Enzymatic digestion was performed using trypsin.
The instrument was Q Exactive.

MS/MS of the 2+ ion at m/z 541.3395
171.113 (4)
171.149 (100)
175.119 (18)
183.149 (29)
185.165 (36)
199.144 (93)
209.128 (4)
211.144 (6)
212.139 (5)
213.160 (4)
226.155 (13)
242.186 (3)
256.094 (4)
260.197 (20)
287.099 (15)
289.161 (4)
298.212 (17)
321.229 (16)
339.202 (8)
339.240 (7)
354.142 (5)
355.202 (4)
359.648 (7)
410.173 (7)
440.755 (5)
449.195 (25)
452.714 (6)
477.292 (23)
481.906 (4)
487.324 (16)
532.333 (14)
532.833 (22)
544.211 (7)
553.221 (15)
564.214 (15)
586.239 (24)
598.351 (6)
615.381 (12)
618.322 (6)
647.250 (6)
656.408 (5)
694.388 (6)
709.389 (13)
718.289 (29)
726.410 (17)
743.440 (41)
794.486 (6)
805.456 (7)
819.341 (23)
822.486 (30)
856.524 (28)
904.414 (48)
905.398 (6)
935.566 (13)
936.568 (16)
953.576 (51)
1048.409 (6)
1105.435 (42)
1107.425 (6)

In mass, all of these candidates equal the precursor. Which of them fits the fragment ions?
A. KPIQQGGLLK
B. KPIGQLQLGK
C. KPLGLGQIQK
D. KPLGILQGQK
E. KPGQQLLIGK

Choice A, KPIQQGGLLK. Matched fragment ions of the b and y series: 12 for A, 7 for B, 7 for C, 7 for D and 5 for E.

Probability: 99%
Assigned peaks: 209.128 -> b2-NH3, 226.155 -> b2, 242.186 -> y2-H2O, 260.197 -> y2, 321.229 -> b3-H2O, 339.202 -> internal PIQ, 339.240 -> b3, 355.202 -> b7(2+), 477.292 -> y9(2+), 487.324 -> y5, 532.333 -> precursor-H2O(2+), 598.351 -> y6-NH3, 615.381 -> y6, 726.410 -> y7-NH3, 743.440 -> y7, 794.486 -> a8, 805.456 -> b8-NH3, 822.486 -> b8, 856.524 -> y8, 935.566 -> b9, 953.576 -> y9